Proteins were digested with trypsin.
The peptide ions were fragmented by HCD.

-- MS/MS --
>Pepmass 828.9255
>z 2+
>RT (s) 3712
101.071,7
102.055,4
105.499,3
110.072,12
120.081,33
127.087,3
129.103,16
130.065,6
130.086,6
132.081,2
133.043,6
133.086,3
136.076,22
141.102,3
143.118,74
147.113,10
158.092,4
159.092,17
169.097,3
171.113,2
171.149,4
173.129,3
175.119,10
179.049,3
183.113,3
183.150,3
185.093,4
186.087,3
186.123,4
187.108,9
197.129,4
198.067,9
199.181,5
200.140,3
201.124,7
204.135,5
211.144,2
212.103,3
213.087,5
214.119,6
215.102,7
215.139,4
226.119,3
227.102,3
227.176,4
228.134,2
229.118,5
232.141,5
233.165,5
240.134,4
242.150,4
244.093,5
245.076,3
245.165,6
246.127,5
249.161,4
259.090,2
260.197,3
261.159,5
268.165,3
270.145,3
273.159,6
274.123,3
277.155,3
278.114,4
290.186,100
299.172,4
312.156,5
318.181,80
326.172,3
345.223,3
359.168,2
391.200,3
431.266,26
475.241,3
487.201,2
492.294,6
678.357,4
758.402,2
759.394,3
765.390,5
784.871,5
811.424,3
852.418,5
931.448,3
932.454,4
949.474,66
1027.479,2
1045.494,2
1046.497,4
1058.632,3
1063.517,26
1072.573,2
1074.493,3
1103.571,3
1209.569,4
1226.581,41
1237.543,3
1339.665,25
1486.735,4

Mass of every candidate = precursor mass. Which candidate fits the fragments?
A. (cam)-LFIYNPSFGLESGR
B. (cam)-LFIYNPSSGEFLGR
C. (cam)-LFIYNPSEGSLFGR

(cam)-LFIYNPSSGEFLGR, choice B. Matched b and y ions per candidate: 13 for A, 16 for B and 14 for C.

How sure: 90%
Matched peaks: 175.119 = y1; 232.141 = y2; 345.223 = y3; 492.294 = y4; 678.357 = y6; 765.390 = y7; 852.418 = y8; 949.474 = y9; 475.241 = y9^2; 1063.517 = y10; 1226.581 = y11; 1339.665 = y12; 1486.735 = y13; 171.113 = b1; 318.181 = b2; 431.266 = b3; 158.092 = y1-NH3; 932.454 = y9-NH3; 1046.497 = y10-NH3; 143.118 = a1; 290.186 = a2; 185.093 = int(PS); 212.103 = int(NP); 233.165 = int(FI-CO); 249.161 = int(IY-CO); 261.159 = int(FI); 277.155 = int(IY); 278.114 = int(YN); 391.200 = int(IYN); 102.055 = E immonium; 120.081 = F immonium; 136.076 = Y immonium